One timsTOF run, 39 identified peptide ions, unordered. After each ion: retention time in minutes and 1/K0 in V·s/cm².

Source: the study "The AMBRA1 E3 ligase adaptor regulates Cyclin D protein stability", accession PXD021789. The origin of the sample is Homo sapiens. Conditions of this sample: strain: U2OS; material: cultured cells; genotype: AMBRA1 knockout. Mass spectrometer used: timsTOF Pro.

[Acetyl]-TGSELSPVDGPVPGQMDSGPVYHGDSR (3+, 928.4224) RT 22.4 min; 1/K0 = 1.020
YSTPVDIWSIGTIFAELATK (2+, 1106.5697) RT 45.7 min; 1/K0 = 1.251
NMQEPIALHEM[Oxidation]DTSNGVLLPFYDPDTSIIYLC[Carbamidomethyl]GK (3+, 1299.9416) RT 34.6 min; 1/K0 = 1.180
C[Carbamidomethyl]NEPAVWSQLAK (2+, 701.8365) RT 19.6 min; 1/K0 = 0.988
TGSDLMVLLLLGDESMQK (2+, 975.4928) RT 38.2 min; 1/K0 = 1.163
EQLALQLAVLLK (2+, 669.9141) RT 32.9 min; 1/K0 = 1.002
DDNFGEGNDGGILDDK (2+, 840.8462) RT 16.7 min; 1/K0 = 1.057
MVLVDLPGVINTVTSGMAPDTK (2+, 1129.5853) RT 36.5 min; 1/K0 = 1.249
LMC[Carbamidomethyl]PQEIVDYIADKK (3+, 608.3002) RT 28.4 min; 1/K0 = 0.881
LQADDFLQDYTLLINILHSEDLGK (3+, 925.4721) RT 42.8 min; 1/K0 = 1.137
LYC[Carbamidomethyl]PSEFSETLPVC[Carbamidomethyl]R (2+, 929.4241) RT 17.0 min; 1/K0 = 1.116
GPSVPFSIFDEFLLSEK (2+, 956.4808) RT 39.7 min; 1/K0 = 1.173
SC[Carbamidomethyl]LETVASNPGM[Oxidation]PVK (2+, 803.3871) RT 13.0 min; 1/K0 = 1.058
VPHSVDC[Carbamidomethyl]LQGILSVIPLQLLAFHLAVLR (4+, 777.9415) RT 46.7 min; 1/K0 = 1.016
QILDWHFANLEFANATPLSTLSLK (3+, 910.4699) RT 36.4 min; 1/K0 = 1.007
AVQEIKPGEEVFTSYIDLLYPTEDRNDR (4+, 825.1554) RT 31.7 min; 1/K0 = 1.037
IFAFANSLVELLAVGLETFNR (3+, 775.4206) RT 47.1 min; 1/K0 = 1.042
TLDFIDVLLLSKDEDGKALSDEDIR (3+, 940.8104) RT 47.0 min; 1/K0 = 1.161
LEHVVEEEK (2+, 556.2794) RT 4.0 min; 1/K0 = 0.891
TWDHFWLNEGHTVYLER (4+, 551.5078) RT 24.1 min; 1/K0 = 0.894
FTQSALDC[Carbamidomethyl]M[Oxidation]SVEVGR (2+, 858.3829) RT 15.9 min; 1/K0 = 1.065
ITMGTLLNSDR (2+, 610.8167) RT 14.4 min; 1/K0 = 0.924
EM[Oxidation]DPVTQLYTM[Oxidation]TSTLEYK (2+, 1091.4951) RT 24.0 min; 1/K0 = 1.238
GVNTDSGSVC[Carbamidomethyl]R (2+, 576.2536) RT 1.6 min; 1/K0 = 0.872
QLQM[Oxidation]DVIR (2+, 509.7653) RT 9.5 min; 1/K0 = 0.881
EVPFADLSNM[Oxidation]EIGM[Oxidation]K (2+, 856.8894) RT 21.4 min; 1/K0 = 1.085
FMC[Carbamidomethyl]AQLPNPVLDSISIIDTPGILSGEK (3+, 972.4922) RT 39.7 min; 1/K0 = 1.070
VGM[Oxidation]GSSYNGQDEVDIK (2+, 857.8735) RT 11.7 min; 1/K0 = 1.070
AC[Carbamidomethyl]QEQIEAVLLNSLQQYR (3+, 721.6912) RT 33.0 min; 1/K0 = 0.987
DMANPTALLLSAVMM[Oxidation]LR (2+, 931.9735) RT 45.8 min; 1/K0 = 1.139
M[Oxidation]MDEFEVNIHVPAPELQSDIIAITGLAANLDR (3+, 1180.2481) RT 41.6 min; 1/K0 = 1.173
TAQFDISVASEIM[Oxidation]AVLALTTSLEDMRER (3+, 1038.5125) RT 46.9 min; 1/K0 = 1.227
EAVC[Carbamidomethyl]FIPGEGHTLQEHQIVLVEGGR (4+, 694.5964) RT 23.0 min; 1/K0 = 0.958
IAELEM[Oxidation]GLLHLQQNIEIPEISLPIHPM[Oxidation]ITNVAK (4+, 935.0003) RT 36.1 min; 1/K0 = 1.129
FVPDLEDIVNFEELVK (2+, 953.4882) RT 38.8 min; 1/K0 = 1.150
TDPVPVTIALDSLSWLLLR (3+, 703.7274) RT 47.1 min; 1/K0 = 0.970
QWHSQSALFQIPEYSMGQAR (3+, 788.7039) RT 30.2 min; 1/K0 = 0.948
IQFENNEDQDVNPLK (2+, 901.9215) RT 18.2 min; 1/K0 = 1.148
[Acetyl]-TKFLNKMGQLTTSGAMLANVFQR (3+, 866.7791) RT 41.6 min; 1/K0 = 0.984